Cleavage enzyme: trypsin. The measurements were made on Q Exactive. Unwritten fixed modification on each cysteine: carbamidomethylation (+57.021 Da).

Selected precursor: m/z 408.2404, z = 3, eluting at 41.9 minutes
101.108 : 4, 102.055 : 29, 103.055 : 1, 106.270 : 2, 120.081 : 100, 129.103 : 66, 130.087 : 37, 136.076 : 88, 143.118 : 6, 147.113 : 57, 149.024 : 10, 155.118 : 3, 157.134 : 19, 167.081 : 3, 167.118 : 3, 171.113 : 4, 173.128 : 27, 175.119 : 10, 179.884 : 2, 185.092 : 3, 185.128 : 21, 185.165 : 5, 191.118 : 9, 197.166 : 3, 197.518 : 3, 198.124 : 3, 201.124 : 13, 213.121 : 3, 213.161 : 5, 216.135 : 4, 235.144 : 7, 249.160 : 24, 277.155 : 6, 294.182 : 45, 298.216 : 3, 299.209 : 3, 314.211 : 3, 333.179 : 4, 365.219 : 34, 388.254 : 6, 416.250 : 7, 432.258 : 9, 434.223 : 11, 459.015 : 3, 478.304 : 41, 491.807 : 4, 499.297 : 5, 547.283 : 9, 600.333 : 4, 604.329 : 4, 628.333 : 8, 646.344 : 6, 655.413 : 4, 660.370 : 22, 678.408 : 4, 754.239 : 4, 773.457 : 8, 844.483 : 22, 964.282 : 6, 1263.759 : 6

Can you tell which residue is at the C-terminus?
K, that is, lysine.

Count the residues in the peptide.
11 amino acid residues.

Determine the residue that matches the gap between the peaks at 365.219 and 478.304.
For a gap of 113.085, the match is leucine or isoleucine (L/I), with residue mass 113.084.

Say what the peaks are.
147.11 is y1 +K; 294.18 is y2 +F; 365.22 is y3 +A; 478.30 is y4 +L; 216.14 is b2 +KS; 416.25 is b4 +SI; 646.34 is b6 +ET; 129.10 is y1-H2O; 130.09 is y1-NH3; 277.16 is y2-NH3; 198.12 is b2-H2O; 628.33 is b6-H2O; 101.11 is a1; 388.25 is a4; 157.13 is internal LA-CO; 173.13 is internal SI-CO; 185.13 is internal LA; 185.17 is internal VL-CO; 201.12 is internal SI; 213.16 is internal VL; 314.21 is internal TVL; 102.06 is immonium E; 120.08 is immonium F

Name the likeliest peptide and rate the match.
KSSIETVLAFK
Probability: 99%
Apparently also in the isolation window: VYLAILDKER (3+, m/z 407.24): 175.12 is y1; 432.26 is y3; 547.28 is y4; 660.37 is y5; 773.46 is y6